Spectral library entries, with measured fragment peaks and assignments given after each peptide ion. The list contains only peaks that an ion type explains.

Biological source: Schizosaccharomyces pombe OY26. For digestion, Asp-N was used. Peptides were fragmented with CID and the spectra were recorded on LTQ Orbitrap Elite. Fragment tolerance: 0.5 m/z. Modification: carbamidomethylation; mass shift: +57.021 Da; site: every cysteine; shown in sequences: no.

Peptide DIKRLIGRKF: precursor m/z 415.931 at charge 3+
201.08 (124)(a2+)  361.06 (198)(b9+++ or b6-H2O++)  367.08 (92)(y6++)  370.17 (22)(b6++)  377.77 (999)(y9+++)  445.48 (97)(y7++)
507.36 (67)(y4+)  508.33 (19)(y4+ 13C)  509.56 (789)(y8++)  566.06 (23)(y9++)
Match confidence: confident, 99%

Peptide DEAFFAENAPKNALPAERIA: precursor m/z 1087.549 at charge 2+
359.21 (41)(y3+)  463.33 (33)(b4+)  488.37 (46)(y4+)  559.51 (37)(y5+)  656.44 (779)(y6+)  657.42 (214)(y6+ 13C)
752.39 (32)(y7-NH3+)  769.48 (169)(y7+)  770.55 (31)(y7+ 13C)  783.16 (76)(y15++)  840.49 (156)(y8+)  841.63 (60)(y8+ 13C)
856.46 (46)(y16++)  930.35 (133)(y17++)  937.65 (31)(y9-NH3+)  954.66 (207)(y9+)  955.59 (111)(y9+ 13C)  965.53 (102)(y18++)
977.53 (41)(b9-H2O+)  986.57 (84)(b18++)  995.43 (189)(b9+)  996.42 (122)(b9+ 13C)  1030.47 (336)(y19++)  1162.71 (92)(y11-NH3+)
1179.71 (999)(y11+)  1180.76 (619)(y11+ 13C)  1250.79 (217)(y12+)  1251.81 (138)(y12+ 13C)  1347.87 (66)(y13-NH3+)  1348.88 (40)(y13-NH3+ 13C)
1364.80 (266)(y13+)  1365.82 (177)(y13+ 13C)  1405.68 (45)(b13+)  1476.84 (36)(y14-NH3+)  1493.85 (138)(y14+)  1494.90 (111)(y14+ 13C)
1501.80 (34)(b14-NH3+)  1518.81 (126)(b14+)  1519.84 (79)(b14+ 13C)  1565.03 (101)(y15+)  1565.97 (87)(y15+ 13C)  1712.03 (37)(y16+)
Match confidence: confident, 99%

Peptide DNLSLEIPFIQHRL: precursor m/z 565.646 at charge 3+
212.01 (31)(b2-H2O+)  230.03 (109)(b2+)  343.12 (41)(b3+)  412.23 (28)(b4-H2O+)  413.18 (33)(b4-NH3+)  430.23 (26)(b4+)
455.87 (141)(y7++)  512.48 (100)(y8++)  525.30 (32)(b5-H2O+)  577.07 (90)(y9++)  633.59 (530)(y10++)  666.38 (21)(y5+)
668.04 (21)(y11-H2O++)  677.09 (999)(y11++)  733.64 (370)(y12++)  910.55 (56)(y7+)  911.56 (35)(y7+ 13C)
Match confidence: confident, 99%